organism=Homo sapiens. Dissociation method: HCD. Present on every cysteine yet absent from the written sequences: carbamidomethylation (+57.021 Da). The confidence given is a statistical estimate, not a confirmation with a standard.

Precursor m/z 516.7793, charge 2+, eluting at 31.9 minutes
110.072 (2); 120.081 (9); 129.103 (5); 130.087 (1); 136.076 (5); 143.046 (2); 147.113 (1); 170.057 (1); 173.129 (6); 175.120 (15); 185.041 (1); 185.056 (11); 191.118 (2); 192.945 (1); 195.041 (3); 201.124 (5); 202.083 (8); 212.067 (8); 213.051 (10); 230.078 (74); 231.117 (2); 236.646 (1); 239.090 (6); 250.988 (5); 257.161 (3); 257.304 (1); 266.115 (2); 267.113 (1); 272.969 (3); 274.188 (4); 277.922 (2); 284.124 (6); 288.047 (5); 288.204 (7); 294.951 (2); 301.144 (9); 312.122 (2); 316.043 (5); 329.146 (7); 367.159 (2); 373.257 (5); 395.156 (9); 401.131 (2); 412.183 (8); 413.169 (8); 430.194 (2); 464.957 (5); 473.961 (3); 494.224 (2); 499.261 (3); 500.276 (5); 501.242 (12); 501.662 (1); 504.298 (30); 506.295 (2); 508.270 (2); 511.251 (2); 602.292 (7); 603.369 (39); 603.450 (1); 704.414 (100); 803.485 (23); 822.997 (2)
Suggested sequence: DNVTVMVVR (prob. 99%)
Chemical formula: C43H77N13O14S
Precursor error: +0.7 ppm
Share of listed intensity explained: 70%
Backbone bonds with an ion: 7 of 8
Source protein: Integrin-linked kinase-associated serine/threonine phosphatase 2C (ILKAP, Q9H0C8)
Measured neutral mass: 1031.544 Da
Peaks accounted for:
175.120  y1
274.188  y2
373.257  y3
504.298  y4
603.369  y5
704.414  y6
803.485  y7
230.078  b2
329.146  b3
430.194  b4
257.161  y2-NH3
212.067  b2-H2O
213.051  b2-NH3
312.122  b3-NH3
412.183  b4-H2O
413.169  b4-NH3
511.251  b5-H2O
202.083  a2
508.270  precursor-NH3 2+
173.129  internal VT-CO
201.124  internal VT
231.117  internal VM